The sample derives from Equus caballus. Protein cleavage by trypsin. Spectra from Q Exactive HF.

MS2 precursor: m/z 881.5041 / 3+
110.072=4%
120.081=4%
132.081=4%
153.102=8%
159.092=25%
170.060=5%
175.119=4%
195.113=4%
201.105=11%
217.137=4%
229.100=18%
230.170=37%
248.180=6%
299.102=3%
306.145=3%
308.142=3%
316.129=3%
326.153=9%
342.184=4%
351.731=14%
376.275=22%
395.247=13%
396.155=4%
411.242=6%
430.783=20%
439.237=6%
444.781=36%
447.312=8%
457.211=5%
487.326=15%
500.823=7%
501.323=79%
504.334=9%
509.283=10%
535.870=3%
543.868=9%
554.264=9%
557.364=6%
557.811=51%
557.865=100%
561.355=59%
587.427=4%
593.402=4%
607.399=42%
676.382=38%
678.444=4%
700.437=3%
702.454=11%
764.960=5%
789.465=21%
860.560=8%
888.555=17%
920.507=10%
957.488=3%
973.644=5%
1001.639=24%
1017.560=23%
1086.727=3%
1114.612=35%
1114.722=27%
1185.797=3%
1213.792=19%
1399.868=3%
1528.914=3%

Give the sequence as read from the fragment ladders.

Precursor m/z 881.5041 at 3+ works out to 2641.490 Da neutral mass.

y series, C-terminal end first, starting from the mass of water plus a proton (19.018):
y1 376.275: +357.257 = K(+229.16)
y2 447.312: +71.037 = A
y3 504.334: +57.022 = G
y4 561.355: +57.021 = G
y5 676.382: +115.027 = D
y6 789.465: +113.083 = L/I
y7 920.507: +131.042 = M
y8 1017.560: +97.053 = P
y9 1114.612: +97.052 = P
The whole peptide (MH+) lies 1527.89 above the last y ion, matching residues left unassigned

For the b series, read from the N-terminus and start from a proton (1.007):
b1 587.427: +586.420 = K(+229.16) with the terminal +229.16
b2 702.454: +115.027 = D
b4 888.555: +186.101 = a mass that would fit S + V
b5 1001.639: +113.084 = L/I
b6 1114.722: +113.083 = L/I
b7 1213.792: +99.070 = V
b8 1399.868: +186.076 = W
b9 1528.914: +129.046 = E

What the steps support is [+229.1629]-K[+229.1629]D[186.101]LLVWEPPMLDGGAK[+229.1629]; they leave the rest open. I and L are not distinguished.

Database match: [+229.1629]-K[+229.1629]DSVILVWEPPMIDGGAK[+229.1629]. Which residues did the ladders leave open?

Gap 186.101 -> SV (186.100)
Peptide mass: 2641.512 Da (calculated).

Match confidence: 0.99
Assignments: y1 376.28, y2 447.31, y3 504.33, y4 561.36, y5 676.38, y6 789.47, y7 920.51, y8 1017.56, y8++ 509.28, y9 1114.61, y9++ 557.81, b1 587.43, b2 702.45, b2++ 351.73, b3++ 395.25, b4 888.56, b4++ 444.78, b5 1001.64, b5++ 501.32, b6 1114.72, b6++ 557.87, b7 1213.79, b7++ 607.40, b8 1399.87, b8++ 700.44, b9 1528.91, b9++ 764.96, a4 860.56, a5 973.64, a6 1086.73, a7 1185.80, internal PP 195.11, internal PM-CO 201.11, internal PM 229.10, internal WE 316.13, internal PPM 326.15, internal PMI 342.18, internal PPMI 439.24, internal PMID 457.21, internal PPMID 554.26, imm(W) 159.09, intact tag 230.17